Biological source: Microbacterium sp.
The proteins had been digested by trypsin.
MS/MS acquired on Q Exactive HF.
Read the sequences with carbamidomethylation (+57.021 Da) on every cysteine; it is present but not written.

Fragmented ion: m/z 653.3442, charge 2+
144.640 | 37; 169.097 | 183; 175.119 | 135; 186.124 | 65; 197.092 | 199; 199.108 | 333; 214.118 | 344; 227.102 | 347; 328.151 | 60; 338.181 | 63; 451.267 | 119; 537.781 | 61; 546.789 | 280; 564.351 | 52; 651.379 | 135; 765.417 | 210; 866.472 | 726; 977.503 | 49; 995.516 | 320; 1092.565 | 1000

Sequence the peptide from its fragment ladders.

Since the precursor at m/z 653.3442 has charge 2+, its neutral mass is 1304.674 Da.

y series (read from the C-terminus; start 19.018, water plus a proton):
y1 175.119: +156.101 = R
y2 338.181: +163.062 = Y
y3 451.267: +113.086 = L/I
y4 564.351: +113.084 = L/I
y5 651.379: +87.028 = S
y6 765.417: +114.038 = N
y7 866.472: +101.055 = T
y8 995.516: +129.044 = E
y9 1092.565: +97.049 = P
From the final y ion to the whole peptide (MH+): 213.12 = maybe G + R, or N + V; order not shown

Together the steps give <213.12>PETNSLLYR, with each open stretch written as its mass. I and L are not distinguished.

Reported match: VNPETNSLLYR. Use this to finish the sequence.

VN weighs 213.111, for the gap of 213.12.
The whole peptide comes to 1304.672 Da, against 1304.674 measured.

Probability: 99%
Peak assignments:
mz,ion
175.119,y1
186.124,a2
197.092,b2-17
199.108,internal PE-28
214.118,b2
227.102,internal PE
328.151,internal PET
338.181,y2
451.267,y3
537.781,y9-18(2+)
546.789,y9(2+)
564.351,y4
651.379,y5
765.417,y6
866.472,y7
977.503,y8-18
995.516,y8
1092.565,y9